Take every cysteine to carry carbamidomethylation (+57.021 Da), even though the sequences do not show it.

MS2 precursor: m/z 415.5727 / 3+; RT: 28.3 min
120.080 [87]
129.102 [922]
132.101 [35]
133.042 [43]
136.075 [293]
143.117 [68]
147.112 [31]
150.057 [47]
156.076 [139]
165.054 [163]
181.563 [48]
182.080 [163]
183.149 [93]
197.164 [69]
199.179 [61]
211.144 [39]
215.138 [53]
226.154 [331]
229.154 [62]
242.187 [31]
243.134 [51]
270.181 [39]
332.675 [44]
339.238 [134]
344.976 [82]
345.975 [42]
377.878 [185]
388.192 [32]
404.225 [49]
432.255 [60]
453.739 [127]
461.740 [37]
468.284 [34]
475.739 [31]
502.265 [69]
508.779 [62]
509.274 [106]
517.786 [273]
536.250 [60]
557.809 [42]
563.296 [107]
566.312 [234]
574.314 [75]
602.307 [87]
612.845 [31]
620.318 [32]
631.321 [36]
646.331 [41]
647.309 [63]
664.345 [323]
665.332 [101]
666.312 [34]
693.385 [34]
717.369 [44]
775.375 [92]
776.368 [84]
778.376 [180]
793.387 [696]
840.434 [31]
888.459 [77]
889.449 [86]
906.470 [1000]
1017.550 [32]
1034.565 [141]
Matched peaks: 147.112 [y1 +K], 432.255 [y3 +RE], 563.296 [y4 +M], 664.345 [y5 +T], 332.675 [y5^2], 793.387 [y6 +E], 906.470 [y7 +I], 453.739 [y7^2], 1034.565 [y8 +K], 517.786 [y8^2], 566.312 [y9^2 +P], 377.878 [y9^3], 211.144 [b2 +LP], 339.238 [b3 +K], 129.102 [y1-18], 646.331 [y5-18], 775.375 [y6-18], 388.192 [y6-18^2], 888.459 [y7-18], 889.449 [y7-17], 508.779 [y8-18^2], 509.274 [y8-17^2], 183.149 [a2], 215.138 [int. IE-28], 226.154 [int. PK], 242.187 [int. KI], 243.134 [int. IE], 468.284 [int. PKIE]
Possible identities:
1. LPKIETMREK [almost certain]
Modified residues: none
Intensity explained: 68%
Bonds covered: 8 of 9
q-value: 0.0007
Measured neutral mass: 1243.696 Da

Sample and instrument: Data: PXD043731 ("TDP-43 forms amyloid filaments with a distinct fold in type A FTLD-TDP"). The sample analysed here came from Homo sapiens. The study determines cryo-EM structures of assembled TDP-43 filaments from prefrontal cortex of individuals with type A FTLD-TDP. Mass spectrometry of the sarkosyl-insoluble, pronase-treated filament fraction was used to identify post-translational modifications of assembled TDP-43. The two runs are STAGE-tip fractions of chymotryptic digests; there is no control group. The proteins had been digested by chymotrypsin. Precursors were fragmented using HCD; instrument: Orbitrap Eclipse.